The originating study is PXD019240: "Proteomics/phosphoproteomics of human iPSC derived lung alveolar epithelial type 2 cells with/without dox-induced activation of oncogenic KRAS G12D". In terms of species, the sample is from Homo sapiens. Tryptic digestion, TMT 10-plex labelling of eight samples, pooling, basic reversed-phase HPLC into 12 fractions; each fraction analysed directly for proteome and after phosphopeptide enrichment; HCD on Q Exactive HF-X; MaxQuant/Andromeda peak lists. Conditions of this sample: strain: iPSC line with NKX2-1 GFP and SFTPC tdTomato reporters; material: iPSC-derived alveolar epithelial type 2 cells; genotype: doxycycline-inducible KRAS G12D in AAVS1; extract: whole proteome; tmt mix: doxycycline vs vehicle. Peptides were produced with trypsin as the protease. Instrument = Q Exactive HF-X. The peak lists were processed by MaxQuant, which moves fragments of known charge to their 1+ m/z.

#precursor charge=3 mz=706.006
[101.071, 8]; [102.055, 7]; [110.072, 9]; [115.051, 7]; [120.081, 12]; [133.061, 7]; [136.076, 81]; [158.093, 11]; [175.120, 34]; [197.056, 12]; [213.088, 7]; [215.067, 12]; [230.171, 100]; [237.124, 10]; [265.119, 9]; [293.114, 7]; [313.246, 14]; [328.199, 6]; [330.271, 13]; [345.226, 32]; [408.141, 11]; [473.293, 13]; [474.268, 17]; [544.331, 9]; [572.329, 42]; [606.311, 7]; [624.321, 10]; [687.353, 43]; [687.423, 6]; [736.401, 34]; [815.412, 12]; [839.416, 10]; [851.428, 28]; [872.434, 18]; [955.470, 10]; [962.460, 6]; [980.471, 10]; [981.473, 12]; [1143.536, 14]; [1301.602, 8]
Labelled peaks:
| m/z | ion |
|---|---|
| 175.120 | y1 |
| 345.226 | y3 |
| 474.268 | y4 |
| 736.401 | y6 |
| 851.428 | y7 |
| 980.471 | y8 |
| 1143.536 | y9 |
| 1301.602 | y11 |
| 572.329 | b2 |
| 687.353 | b3 |
| 815.412 | b4 |
| 872.434 | b5 |
| 158.093 | y1-NH3 |
| 328.199 | y3-NH3 |
| 962.460 | y8-H2O |
| 955.470 | b6-H2O |
| 544.331 | a2 |
| 237.124 | internal TY-CO |
| 265.119 | internal TY |
| 293.114 | internal YE |
| 408.141 | internal YED |
| 101.071 | imm(Q) |
| 102.055 | imm(E) |
| 136.076 | imm(Y) |
| 230.171 | intact tag |
First choice: (tmt)-NK(succ)DQGTYEDYVEGLR, probable, 90%
Chemical formula: C88[13C]4H139N22[15N]O34; Explained intensity: 79%; Bond coverage: 11 of 14